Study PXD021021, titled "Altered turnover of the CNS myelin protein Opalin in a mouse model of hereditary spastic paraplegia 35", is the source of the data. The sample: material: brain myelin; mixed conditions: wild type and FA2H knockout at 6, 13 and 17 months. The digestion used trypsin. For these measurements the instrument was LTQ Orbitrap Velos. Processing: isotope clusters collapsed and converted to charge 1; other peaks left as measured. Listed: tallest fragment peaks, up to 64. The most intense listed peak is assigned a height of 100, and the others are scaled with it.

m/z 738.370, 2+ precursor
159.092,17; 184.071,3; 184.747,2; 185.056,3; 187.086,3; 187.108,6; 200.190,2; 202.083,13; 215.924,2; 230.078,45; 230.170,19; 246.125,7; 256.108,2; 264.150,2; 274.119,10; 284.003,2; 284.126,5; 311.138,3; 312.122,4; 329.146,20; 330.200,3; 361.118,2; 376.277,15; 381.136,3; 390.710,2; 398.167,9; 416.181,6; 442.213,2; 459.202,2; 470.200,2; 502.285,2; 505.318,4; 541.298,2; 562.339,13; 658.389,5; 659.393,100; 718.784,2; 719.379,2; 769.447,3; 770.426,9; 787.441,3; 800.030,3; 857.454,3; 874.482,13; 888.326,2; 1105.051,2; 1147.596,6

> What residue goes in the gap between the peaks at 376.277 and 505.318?
The spacing of 129.041 matches glutamate (E), whose residue mass is 129.043.

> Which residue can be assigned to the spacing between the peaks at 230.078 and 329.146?
A difference of 99.068 is observed; it matches valine (V), residue mass 99.068.

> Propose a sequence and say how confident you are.
- NDVSWSQPGEK(tmt) (prob. 99%)

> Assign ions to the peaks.
376.277,y1
505.318,y2
562.339,y3
659.393,y4
874.482,y6
1147.596,y8
230.078,b2
329.146,b3
416.181,b4
769.447,y5-H2O
770.426,y5-NH3
857.454,y6-NH3
311.138,b3-H2O
312.122,b3-NH3
398.167,b4-H2O
202.083,a2
187.108,VS internal
246.125,SW-CO internal
256.108,SW-H2O internal
274.119,SW internal
284.126,PGE internal
159.092,W immonium
230.170,cleaved tag

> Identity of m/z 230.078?
Identity of m/z 230.078: b2 - the first 2 residues (ND), charge 1+.

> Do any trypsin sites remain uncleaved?
The peptide contains none.

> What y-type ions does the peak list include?
y1, y2, y3, y4, y6 and y8.

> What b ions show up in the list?
b2, b3 and b4.